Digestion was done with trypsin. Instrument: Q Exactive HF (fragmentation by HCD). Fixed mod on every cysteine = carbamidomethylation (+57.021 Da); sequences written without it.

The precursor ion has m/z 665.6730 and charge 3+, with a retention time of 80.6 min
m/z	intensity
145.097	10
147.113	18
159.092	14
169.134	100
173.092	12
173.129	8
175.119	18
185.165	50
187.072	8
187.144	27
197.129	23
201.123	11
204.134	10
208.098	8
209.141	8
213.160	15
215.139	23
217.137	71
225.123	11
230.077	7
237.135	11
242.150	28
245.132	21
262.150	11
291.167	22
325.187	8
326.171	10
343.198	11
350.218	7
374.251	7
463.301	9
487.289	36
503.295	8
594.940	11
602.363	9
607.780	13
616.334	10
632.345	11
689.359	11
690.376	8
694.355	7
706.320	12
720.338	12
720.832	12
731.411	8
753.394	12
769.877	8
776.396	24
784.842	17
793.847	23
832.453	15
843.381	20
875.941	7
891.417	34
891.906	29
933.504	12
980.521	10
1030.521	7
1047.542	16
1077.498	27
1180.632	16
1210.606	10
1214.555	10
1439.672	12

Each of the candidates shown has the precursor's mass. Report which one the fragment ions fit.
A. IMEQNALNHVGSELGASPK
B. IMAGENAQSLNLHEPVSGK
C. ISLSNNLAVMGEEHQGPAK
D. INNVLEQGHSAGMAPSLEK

Answer: B
Looking at matched b and y ions, we get 4 for A, 11 for B, 2 for C and 1 for D.

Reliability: very high
Annotation: 147.11: y_1; 204.13: y_2; 217.14: a_2; 245.13: b_2; 291.17: y_3; 326.17: internal EPV; 487.29: y_5; 616.33: y_6; 690.38: y_13^2+; 753.39: y_7; 875.94: y_17^2+; 980.52: y_9; 1180.63: y_11
Likely also present: LQTLVNDYNTTEEVARK, charge 3, m/z 665.35; its peaks: 242.15: b_2; 343.20: b_3; 374.25: y_3; 602.36: y_5; 731.41: y_6; 832.45: y_7; 933.50: y_8; 1047.54: y_9; 1210.61: y_10; 1439.67: y_12